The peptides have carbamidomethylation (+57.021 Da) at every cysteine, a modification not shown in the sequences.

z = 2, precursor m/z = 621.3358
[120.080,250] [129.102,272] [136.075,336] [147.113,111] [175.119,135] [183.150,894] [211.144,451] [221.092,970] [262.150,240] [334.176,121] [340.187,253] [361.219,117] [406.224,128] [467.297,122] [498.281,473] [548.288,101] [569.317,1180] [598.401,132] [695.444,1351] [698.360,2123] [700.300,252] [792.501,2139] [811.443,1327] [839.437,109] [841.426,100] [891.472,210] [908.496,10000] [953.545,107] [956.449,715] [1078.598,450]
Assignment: YGLPLEAHVSR [99%]
Modifications: none; Precursor mass error: +0.5 ppm; Share of listed intensity explained: 77%; Bond coverage: 10 of 10; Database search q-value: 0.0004; Specificity: one end was not made by the enzyme
Annotation:
* 136.075 = immonium Y
* 175.119 = y(1)
* 183.150 = LP-CO internal
* 211.144 = LP internal
* 221.092 = b(2)
* 262.150 = y(2)
* 334.176 = b(3)
* 340.187 = PLE internal
* 361.219 = y(3)
* 406.224 = y(7)²⁺
* 498.281 = y(4)
* 569.317 = y(5)
* 698.360 = y(6)
* 811.443 = y(7)
* 891.472 = y(8)-NH3
* 908.496 = y(8)
* 1078.598 = y(10)

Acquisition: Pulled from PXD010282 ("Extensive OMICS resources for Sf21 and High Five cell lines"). The study covers Spodoptera frugiperda and Trichoplusia ni. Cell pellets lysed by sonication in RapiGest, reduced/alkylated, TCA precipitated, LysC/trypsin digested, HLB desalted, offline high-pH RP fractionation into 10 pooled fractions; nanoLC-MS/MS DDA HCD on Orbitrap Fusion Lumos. The sample: strain: High Five; material: cells; extract: tryptic peptides, high pH reversed-phase prefractionated; method: MaxQuant Andromeda peak list, HCD FTMS. The peptides come from proteins digested with trypsin. Fragment peaks have been charge-reduced to 1+ wherever their charge could be determined.